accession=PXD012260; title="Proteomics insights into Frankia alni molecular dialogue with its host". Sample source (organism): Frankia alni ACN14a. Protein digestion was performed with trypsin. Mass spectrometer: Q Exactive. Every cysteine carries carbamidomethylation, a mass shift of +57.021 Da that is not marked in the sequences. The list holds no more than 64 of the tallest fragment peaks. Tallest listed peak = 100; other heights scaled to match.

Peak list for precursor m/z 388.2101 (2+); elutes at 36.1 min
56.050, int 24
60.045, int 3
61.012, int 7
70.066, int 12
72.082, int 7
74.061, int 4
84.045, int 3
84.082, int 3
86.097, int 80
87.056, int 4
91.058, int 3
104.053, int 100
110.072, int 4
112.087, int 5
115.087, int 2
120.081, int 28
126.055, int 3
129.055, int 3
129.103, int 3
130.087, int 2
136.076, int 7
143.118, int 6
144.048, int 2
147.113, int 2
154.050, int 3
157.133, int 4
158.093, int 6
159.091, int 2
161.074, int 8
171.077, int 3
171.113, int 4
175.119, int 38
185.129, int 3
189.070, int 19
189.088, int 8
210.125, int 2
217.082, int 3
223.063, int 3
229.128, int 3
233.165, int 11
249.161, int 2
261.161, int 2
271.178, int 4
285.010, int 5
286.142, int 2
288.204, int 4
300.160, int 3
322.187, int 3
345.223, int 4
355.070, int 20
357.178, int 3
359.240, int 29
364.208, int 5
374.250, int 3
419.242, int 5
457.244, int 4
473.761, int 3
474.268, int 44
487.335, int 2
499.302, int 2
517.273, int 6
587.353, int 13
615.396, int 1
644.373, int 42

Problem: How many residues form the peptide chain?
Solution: 7 residues long.

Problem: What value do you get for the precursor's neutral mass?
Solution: 774.406 Da, i.e. (m/z − 1.00728) × 2.

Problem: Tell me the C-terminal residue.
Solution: Arginine, R.

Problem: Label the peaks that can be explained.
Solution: 86.097: immonium L/I, 104.053: immonium M, 112.087: immonium R-NH3, 143.118: internal GI-CO, 157.133: internal AL-CO, 158.093: y1-NH3, 161.074: a2, 171.113: internal GI, 175.119: y1, 185.129: internal AL, 189.070: b2, 271.178: y2-NH3, 286.142: internal GID, 288.204: y2, 357.178: internal GIDA, 359.240: y3, 457.244: y4-NH3, 474.268: y4, 587.353: y5, 644.373: y6

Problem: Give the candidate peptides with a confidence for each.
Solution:
  MGIDALR (99%)